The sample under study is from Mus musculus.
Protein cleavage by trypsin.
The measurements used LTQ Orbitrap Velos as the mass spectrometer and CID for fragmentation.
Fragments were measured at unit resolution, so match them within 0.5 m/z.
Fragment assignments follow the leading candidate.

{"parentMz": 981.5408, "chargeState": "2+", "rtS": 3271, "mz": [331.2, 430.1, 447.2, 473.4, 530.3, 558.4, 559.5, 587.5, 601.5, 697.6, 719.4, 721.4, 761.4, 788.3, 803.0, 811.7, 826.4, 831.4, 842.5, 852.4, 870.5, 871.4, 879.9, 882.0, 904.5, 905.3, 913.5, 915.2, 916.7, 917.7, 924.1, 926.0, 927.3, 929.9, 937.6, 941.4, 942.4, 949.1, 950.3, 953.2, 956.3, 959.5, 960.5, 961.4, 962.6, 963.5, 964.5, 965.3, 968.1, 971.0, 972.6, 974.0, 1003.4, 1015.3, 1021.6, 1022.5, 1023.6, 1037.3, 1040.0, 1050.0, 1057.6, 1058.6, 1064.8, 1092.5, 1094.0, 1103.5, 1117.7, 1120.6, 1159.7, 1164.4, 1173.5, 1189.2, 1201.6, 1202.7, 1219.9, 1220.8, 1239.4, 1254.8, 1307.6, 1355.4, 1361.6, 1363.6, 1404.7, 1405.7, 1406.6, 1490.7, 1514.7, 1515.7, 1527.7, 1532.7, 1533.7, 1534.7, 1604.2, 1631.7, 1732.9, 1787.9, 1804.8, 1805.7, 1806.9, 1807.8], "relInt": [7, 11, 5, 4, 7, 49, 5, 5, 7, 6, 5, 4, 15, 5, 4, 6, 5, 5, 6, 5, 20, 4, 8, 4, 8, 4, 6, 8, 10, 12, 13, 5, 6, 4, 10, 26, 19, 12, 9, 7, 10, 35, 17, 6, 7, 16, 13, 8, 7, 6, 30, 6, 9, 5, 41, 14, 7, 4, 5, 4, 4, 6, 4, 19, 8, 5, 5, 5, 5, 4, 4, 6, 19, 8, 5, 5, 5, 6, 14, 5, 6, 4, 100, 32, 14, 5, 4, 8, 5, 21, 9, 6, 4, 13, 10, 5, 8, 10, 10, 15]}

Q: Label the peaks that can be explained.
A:
761.4: y6
1021.6: y8 +PY
1092.5: y9 +A
1307.6: y11 +SQ
1404.7: y12 +P
1532.7: y13 +Q
1631.7: y14 +V
331.2: b1 +[+229.1629]-T
430.1: b2 +V
558.4: b3 +Q
870.5: b6 +PSQ
941.4: b7 +A
1201.6: b9 +PY
1527.7: b12 +PTQ
1787.9: b14 +LF
1003.4: y8-H2O
1514.7: y13-H2O
1515.7: y13-NH3
852.4: b6-H2O
530.3: a3
842.5: a6
913.5: a7
1173.5: a9
972.6: prec-H2O^2+
559.5: b3 isotope
871.4: b6 isotope
942.4: b7 isotope
1022.5: y8 isotope
1202.7: b9 isotope
1405.7: y12 isotope
1533.7: y13 isotope

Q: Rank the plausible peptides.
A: [+229.1629]-TVQPSQAPYPTQLFR
Match probability: 0.99
Other candidates: none